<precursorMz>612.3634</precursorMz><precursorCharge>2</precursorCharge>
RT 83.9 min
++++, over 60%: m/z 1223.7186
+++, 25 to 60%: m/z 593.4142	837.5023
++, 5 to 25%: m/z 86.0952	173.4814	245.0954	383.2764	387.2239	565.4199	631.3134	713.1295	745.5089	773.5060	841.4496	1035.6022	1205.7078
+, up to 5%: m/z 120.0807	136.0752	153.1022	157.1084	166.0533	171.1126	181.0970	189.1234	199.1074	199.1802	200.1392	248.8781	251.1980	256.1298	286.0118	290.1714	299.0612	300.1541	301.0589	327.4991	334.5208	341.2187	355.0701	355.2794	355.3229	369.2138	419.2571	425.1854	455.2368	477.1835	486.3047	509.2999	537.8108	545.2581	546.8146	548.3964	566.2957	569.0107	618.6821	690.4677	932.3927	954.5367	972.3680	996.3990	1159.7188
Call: RLLPLPM(+15.99)PTGL (99%)
Mods: oxidation on M7
Elemental formula: C56H98N14O14S
Backbone bonds with an ion: 8 of 10
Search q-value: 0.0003
Order not shown by the fragments: R1-L2, P4-L5
Peak identities: 86.10 (Imm-L/I); 171.11 (y2-H2O); 181.10 (internal PT-H2O); 189.12 (y2); 199.11 (internal PT); 245.10 (internal PM(+15.99)); 256.13 (internal PTG); 290.17 (y3); 355.28 (a3); 369.21 (y4-H2O); 383.28 (b3); 387.22 (y4); 419.26 (b7(2+)); 509.30 (b9-H2O(2+)); 537.81 (b10-H2O(2+)); 546.81 (b10(2+)); 565.42 (a5); 593.41 (b5); 631.31 (y6); 690.47 (b6); 773.51 (b7-CH4SO); 837.50 (b7); 841.45 (y8); 954.54 (y9); 1035.60 (b9); 1223.72 (precursor)

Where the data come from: This one is from Homo sapiens. The sample: run type: fraction series; strain: SK-N-MC expressing HLA-A*02:01; material: cells; health: Ewing sarcoma; treatment: untreated; extract: HLA class I peptides (bb7.2 immunoprecipitation); fraction: 1. A protease was not used on the sample before the peptides were measured. The instrument was Orbitrap Fusion.